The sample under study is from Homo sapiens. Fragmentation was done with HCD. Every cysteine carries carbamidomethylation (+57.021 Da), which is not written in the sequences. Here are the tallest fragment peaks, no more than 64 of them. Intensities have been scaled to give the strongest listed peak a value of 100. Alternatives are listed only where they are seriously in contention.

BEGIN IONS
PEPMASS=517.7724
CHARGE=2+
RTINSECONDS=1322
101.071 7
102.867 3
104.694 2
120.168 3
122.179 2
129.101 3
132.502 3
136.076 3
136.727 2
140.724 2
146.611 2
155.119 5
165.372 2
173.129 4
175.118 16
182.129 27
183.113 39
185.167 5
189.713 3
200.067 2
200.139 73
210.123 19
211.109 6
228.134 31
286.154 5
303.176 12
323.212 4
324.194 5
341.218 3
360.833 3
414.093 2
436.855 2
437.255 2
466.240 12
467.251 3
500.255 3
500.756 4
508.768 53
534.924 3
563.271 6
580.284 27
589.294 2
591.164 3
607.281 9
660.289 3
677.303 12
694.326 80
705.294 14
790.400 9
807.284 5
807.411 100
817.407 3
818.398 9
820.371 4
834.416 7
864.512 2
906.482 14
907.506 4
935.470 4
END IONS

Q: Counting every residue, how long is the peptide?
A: It contains 8 residues.

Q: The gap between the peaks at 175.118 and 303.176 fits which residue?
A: For a gap of 128.058, the match is glutamine (Q), with residue mass 128.059.

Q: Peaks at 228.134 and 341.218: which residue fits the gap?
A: Difference 113.084, in line with leucine or isoleucine (L/I) (residue mass 113.084).

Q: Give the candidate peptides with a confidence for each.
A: QVINNYQR
Confidence: 99%

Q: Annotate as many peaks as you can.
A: 807.411: y6, 694.326: y5, 200.139: a2, 508.768: parent-H2O^2+, 228.134: b2, 580.284: y4, 210.123: b2-H2O, 175.118: y1, 906.482: y7, 677.303: y5-NH3, 466.240: y3, 303.176: y2, 101.071: a1, 211.109: b2-NH3, 324.194: b3-NH3, 286.154: y2-NH3, 323.212: b3-H2O, 136.076: immonium Y, 341.218: b3, 437.255: b4-H2O